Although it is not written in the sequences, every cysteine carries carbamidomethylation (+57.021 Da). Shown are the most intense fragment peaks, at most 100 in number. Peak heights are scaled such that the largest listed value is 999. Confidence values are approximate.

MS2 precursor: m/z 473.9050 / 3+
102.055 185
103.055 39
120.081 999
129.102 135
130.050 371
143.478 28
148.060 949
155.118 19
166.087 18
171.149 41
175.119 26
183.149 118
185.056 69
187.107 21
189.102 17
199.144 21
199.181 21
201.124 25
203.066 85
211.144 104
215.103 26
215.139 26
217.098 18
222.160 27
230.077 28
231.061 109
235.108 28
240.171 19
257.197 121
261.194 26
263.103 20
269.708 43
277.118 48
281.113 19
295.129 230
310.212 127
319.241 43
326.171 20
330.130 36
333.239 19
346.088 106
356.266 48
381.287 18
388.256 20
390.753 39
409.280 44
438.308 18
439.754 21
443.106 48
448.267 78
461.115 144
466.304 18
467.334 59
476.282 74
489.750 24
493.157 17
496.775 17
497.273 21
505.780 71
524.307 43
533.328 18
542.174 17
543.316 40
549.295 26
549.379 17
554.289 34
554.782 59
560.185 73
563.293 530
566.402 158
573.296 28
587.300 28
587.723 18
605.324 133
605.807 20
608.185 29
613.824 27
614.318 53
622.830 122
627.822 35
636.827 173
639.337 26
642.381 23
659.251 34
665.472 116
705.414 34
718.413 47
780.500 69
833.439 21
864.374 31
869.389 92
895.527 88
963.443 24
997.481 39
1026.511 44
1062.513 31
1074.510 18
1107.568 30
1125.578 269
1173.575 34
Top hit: KKPIVVDDDDFE - confident
Intensity explained: 77%
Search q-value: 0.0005
Protein match: Mitotic chromosome and X-chromosome-associated protein mix-1 (mix-1, Q09591)
Location: 1233-1244
Protein's organism: Caenorhabditis elegans
Observed mass: 1418.693 Da
Order not fixed by the main ion series: P3-I4
Matched peaks:
120.081 imm(F)
148.060 y1+
563.293 b10++
130.050 y1-H2O+
1125.578 b10+
295.129 y2+
102.055 imm(E)
636.827 b11++
566.402 b5+
461.115 DDDD internal
129.102 b2++
310.212 PIV internal
257.197 b2+
183.149 PI-CO internal
665.472 b6+
231.061 DD internal
346.088 DDD internal
211.144 PI internal
895.527 b8+
203.066 DD-CO internal
448.267 b8++
505.780 b9++
780.500 b7+
467.334 b4+
554.782 b10-NH3++
277.118 y2-H2O+
409.280 PIVV internal
524.307 PIVVD internal
171.149 VV-CO internal
390.753 b7++
330.130 VDD internal
627.822 b11-H2O++
554.289 b10-H2O++
1107.568 b10-H2O+
235.108 DF-CO internal
215.103 VD internal
639.337 PIVVDD internal
497.273 b9-H2O++ isotope
187.107 VD-CO internal
439.754 b8-NH3++
199.144 VV internal
263.103 DF internal
240.171 b2-NH3+
333.239 b6++
438.308 KPIV internal
493.157 DDDF internal
496.775 b9-H2O++
549.379 b5-NH3+

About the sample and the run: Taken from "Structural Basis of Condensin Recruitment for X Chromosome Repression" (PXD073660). Species sampled: Caenorhabditis elegans. Recorded for this sample: treatment: BS3 cross-linking; dose: 0.5 mM BS3; extract: in-gel trypsin digest of cross-linked bands. Protein digestion was performed with trypsin. The data come from Orbitrap Ascend.